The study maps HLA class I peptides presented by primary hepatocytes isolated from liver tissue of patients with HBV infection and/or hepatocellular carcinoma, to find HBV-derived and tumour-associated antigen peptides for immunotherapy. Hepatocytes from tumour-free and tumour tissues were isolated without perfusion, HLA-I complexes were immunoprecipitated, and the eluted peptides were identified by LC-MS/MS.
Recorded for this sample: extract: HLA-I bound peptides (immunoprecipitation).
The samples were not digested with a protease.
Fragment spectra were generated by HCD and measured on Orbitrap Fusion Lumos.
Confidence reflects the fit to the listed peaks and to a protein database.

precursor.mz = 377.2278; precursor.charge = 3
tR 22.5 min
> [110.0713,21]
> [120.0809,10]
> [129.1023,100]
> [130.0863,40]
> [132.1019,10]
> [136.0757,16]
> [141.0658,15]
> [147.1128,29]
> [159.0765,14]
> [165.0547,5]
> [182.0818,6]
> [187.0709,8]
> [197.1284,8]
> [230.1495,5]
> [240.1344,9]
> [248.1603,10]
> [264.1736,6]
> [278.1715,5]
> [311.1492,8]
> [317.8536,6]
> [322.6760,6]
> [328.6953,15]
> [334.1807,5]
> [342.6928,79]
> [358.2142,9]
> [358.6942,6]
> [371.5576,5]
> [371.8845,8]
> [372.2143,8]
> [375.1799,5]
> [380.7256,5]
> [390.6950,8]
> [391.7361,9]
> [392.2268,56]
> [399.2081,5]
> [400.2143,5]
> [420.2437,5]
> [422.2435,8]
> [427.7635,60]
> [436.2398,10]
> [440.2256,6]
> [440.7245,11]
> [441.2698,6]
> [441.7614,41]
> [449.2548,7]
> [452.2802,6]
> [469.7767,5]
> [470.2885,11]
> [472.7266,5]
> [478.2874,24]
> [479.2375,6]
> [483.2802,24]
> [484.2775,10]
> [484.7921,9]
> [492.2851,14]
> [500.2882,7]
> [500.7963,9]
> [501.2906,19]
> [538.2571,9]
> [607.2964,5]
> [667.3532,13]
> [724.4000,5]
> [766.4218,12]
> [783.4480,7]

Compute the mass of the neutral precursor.
1128.662 Da, which is the difference m/z − 1.00728 multiplied by 3.

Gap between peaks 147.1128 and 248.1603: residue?
The spacing comes out at 101.0475. That corresponds to threonine (T), residue mass 101.0477.

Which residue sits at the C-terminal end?
Lysine (K)

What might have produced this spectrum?
RLREEVVTK
Estimated probability: 99%
Alternatives: none found

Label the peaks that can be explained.
129.1023: y1-18
130.0863: y1-17
147.1128: y1
230.1495: y2-18
248.1603: y2
278.1715: b4^2
334.1807: b5-17^2
342.6928: b5^2
392.2268: b6^2
441.7614: b7^2
483.2802: b8-18^2
492.2851: b8^2
667.3532: b5-17
766.4218: b6-17
783.4480: b6

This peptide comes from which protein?
Ras GTPase-activating-like protein IQGAP2 (IQGAP2, Q13576), residues 806 to 814.

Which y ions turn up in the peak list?
y1 and y2.